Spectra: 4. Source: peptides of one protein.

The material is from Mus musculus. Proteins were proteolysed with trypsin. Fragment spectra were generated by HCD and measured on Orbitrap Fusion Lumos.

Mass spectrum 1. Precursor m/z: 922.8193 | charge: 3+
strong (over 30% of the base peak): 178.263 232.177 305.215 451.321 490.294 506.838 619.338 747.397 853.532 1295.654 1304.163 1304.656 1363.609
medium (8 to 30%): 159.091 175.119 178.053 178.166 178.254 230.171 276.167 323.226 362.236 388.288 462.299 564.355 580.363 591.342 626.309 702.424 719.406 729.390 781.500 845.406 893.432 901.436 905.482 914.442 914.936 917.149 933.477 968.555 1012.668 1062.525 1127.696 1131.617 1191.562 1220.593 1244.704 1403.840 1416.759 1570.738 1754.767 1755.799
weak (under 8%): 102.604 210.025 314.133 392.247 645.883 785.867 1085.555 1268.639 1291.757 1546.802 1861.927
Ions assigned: 451.321 y1 | 580.363 y2 | 1012.668 y3 | 506.838 y3++ | 1127.696 y4 | 564.355 y4++ | 645.883 y5++ | 1403.840 y6 | 702.424 y6++ | 362.236 b1 | 490.294 b2 | 619.338 b3 | 747.397 b4 | 933.477 b5 | 1062.525 b6 | 1191.562 b7 | 1363.609 b9 | 729.390 b4-H2O | 462.299 a2 | 591.342 a3 | 719.406 a4 | 905.482 a5 | 917.149 p-NH3+++ | 159.091 imm W | 305.215 intact tag
Sequence: (+304.21)-GQEQWEEGDLYDK(+304.21)EK(+304.21)
How sure: 0.99

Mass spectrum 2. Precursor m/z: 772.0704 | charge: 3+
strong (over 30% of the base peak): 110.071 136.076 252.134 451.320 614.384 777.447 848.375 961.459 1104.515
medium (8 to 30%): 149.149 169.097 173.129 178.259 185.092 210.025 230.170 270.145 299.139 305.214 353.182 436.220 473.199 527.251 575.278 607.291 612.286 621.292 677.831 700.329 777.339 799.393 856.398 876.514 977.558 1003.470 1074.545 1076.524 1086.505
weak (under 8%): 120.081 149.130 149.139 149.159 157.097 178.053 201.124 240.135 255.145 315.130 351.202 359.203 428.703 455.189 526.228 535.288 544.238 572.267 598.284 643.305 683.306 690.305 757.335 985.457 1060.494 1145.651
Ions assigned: 451.320 y1 | 614.384 y2 | 777.447 y3 | 876.514 y4 | 977.558 y5 | 1145.651 y7 | 572.267 b6 | 643.305 b7 | 700.329 b8 | 799.393 b9 | 985.457 b11 | 169.097 b2-H2O | 240.135 b3-H2O | 683.306 b8-NH3 | 252.134 PAT-H2O internal | 270.145 PAT internal | 315.130 AEN internal | 353.182 PSPA internal | 527.251 TVYY internal | 136.076 imm Y | 305.214 intact tag
Sequence: VSAENAAGVGEPSPATVYYK(+304.21)
How sure: 0.99

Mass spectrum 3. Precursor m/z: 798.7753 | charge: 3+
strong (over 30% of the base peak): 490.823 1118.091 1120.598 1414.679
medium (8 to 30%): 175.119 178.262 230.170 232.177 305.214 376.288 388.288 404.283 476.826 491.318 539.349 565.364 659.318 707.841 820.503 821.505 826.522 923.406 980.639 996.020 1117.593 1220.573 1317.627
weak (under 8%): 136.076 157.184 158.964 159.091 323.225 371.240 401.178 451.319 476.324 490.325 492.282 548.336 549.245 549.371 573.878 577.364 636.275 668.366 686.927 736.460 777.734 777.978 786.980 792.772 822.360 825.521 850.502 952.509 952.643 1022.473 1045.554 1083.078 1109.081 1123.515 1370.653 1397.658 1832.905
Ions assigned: 175.119 y1 | 549.245 y4 | 636.275 y5 | 822.360 y6 | 923.406 y7 | 1022.473 y8 | 1123.515 y9 | 1220.573 y10 | 1317.627 y11 | 659.318 y11++ | 1414.679 y12 | 707.841 y12++ | 952.509 y14++ | 996.020 y15++ | 404.283 b1 | 491.318 b2 | 548.336 b3 | 980.639 b4 | 490.823 b4++ | 539.349 b5++ | 686.927 b8++ | 736.460 b9++ | 786.980 b10++ | 401.178 y3-NH3 | 1397.658 y12-NH3 | 777.978 b10-H2O++ | 376.288 a1 | 952.643 a4 | 792.772 p-H2O+++ | 492.282 PPPTV internal | 577.364 SGK(+304.21) internal | 159.091 imm W | 305.214 intact tag
Sequence: (+304.21)-VSGK(+304.21)PPPTVTWSMNER
How sure: 0.99

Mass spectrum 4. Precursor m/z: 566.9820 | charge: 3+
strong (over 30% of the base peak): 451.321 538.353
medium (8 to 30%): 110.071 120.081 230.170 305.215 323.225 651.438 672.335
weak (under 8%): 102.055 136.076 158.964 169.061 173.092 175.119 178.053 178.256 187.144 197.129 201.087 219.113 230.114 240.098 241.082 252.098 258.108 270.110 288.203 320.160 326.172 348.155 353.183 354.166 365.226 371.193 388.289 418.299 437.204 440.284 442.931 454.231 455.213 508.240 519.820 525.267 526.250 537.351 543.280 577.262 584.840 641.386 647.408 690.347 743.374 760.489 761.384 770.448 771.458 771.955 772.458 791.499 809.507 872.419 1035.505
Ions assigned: 451.321 y1 | 538.353 y2 | 651.438 y3 | 809.507 y5 | 258.108 b2 | 371.193 b3 | 543.280 b5 | 690.347 b6 | 761.384 b7 | 791.499 y5-H2O | 240.098 b2-H2O | 241.082 b2-NH3 | 353.183 b3-H2O | 354.166 b3-NH3 | 454.231 b4-H2O | 455.213 b4-NH3 | 525.267 b5-H2O | 526.250 b5-NH3 | 672.335 b6-H2O | 743.374 b7-H2O | 872.419 b8-H2O | 230.114 a2 | 173.092 TA internal | 201.087 AE internal | 219.113 AF internal | 320.160 TAF internal | 348.155 FAE internal | 102.055 imm E | 120.081 imm F | 305.215 intact tag
Sequence: QEITAFAEGTISK(+304.21)
How sure: 0.99

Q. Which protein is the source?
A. Titin (Ttn, A2ASS6).